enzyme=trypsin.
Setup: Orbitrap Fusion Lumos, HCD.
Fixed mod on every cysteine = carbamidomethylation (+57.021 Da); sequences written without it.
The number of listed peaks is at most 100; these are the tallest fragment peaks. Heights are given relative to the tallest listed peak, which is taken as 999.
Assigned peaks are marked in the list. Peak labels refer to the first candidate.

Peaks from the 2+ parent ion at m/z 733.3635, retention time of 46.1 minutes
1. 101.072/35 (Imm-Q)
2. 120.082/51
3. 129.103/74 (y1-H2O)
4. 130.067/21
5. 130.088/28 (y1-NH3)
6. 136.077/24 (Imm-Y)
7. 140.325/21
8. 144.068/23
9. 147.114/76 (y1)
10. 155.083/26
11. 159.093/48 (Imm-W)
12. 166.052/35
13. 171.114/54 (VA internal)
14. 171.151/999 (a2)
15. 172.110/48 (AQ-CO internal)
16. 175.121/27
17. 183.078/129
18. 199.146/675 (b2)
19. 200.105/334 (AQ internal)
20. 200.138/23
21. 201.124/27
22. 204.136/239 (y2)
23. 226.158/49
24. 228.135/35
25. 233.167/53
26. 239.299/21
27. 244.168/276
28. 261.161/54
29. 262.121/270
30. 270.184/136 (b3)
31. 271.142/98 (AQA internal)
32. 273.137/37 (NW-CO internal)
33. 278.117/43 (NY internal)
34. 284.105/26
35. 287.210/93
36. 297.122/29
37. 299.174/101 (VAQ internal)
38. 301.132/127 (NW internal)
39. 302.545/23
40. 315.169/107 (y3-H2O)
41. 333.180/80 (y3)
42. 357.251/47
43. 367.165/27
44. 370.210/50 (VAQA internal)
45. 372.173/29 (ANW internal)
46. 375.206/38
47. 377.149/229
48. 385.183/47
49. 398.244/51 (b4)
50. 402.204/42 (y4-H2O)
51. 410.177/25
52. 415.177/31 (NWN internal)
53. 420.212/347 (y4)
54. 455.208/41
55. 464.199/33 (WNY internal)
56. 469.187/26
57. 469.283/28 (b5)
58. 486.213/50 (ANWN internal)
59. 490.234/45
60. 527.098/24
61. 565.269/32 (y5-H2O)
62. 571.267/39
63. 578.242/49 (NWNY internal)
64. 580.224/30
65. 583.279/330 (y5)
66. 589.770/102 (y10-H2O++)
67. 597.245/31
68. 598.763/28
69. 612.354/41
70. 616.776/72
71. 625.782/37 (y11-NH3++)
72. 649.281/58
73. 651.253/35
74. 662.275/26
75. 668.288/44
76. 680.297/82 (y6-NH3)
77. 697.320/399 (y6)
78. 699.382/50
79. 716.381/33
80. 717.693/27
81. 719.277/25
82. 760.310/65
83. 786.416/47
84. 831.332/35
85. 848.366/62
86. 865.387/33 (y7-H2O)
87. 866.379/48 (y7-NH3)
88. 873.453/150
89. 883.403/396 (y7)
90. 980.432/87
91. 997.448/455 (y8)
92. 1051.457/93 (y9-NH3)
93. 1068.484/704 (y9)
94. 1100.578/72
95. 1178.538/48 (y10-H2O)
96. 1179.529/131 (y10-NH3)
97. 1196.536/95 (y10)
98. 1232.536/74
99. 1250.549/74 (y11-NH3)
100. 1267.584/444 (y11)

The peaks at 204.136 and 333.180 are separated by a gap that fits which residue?
gap=129.044; residue=glutamine (Q) with deamidation; residue mass=129.043

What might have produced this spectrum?
- VVAQANWNYSQ[Deamidated]GK [99%]

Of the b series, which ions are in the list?
b2, b3, b4 and b5.

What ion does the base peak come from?
The peak at m/z 171.151 is the ion a2, which here means the first 2 residues (VV), charge 1+, minus CO.

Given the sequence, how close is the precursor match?
Since the calculated m/z is 733.3571, the error works out to +8.7 ppm.